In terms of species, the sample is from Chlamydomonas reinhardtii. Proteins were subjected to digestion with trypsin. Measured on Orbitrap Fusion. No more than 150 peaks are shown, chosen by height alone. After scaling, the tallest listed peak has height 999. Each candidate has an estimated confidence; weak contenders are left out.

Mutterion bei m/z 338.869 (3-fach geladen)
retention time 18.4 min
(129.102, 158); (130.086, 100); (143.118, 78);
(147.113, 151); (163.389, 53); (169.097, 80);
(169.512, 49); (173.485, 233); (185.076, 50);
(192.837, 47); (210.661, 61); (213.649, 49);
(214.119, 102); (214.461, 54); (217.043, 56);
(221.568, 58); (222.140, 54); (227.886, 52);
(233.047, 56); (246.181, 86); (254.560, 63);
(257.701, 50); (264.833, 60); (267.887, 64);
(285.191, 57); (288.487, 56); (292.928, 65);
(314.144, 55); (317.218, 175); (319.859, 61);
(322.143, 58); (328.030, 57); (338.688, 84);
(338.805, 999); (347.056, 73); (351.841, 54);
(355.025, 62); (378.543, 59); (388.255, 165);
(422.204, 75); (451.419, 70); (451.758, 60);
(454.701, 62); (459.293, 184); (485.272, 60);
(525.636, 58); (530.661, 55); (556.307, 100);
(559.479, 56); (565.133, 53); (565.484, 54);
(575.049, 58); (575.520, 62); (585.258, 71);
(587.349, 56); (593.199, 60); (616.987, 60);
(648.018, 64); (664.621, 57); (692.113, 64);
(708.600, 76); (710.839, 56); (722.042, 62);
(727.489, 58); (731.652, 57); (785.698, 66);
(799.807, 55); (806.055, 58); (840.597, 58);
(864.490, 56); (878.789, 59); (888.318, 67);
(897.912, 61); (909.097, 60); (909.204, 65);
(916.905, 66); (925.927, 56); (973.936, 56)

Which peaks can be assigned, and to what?
147.113: y1 +K | 246.181: y2 +V | 317.218: y3 +A | 388.255: y4 +A | 459.293: y5 +A | 587.349: y7 +GA | 485.272: b5 | 556.307: b6 +A | 129.102: y1-H2O | 130.086: y1-NH3 | 214.119: internal AAA

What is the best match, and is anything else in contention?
{"KVAEGAAAAVK": "99%"}

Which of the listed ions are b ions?
b5 and b6.